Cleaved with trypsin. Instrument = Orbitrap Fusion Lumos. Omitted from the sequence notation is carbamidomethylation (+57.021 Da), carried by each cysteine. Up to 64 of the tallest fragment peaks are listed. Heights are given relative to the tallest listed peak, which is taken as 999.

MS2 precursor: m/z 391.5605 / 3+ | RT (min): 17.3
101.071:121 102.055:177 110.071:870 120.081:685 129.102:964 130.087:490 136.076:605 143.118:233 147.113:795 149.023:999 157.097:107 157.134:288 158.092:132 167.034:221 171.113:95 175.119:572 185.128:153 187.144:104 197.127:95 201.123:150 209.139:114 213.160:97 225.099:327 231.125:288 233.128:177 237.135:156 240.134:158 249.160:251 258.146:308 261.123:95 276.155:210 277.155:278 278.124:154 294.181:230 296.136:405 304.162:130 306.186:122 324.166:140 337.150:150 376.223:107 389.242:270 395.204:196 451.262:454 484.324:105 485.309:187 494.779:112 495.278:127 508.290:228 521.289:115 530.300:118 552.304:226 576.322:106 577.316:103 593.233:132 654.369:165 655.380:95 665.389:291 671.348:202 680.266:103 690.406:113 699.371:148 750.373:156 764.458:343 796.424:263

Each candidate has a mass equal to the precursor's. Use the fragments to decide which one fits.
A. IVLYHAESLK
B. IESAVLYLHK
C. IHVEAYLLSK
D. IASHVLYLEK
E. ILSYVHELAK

Best fit: D
Matched b and y ions: 3 for A, 2 for B, 3 for C, 11 for D and 2 for E.

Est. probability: 0.99
Ion assignments: 129.102: y1-H2O | 110.071: Imm-H | 147.113: y1 | 136.076: Imm-Y | 130.087: y1-NH3 | 451.262: y7^2 | 296.136: int ASH | 764.458: y6 | 258.146: y2-H2O | 665.389: y5 | 157.134: a2 | 389.242: y3 | 508.290: b5 | 552.304: y4 | 276.155: y2 | 395.204: int ASHV | 102.055: Imm-E | 278.124: int ASH-H2O | 185.128: b2 | 324.166: int SHV | 495.278: y8^2 M+1 | 530.300: y9^2 | 521.289: y9-H2O^2 | 494.779: y8^2 | 376.223: int VLY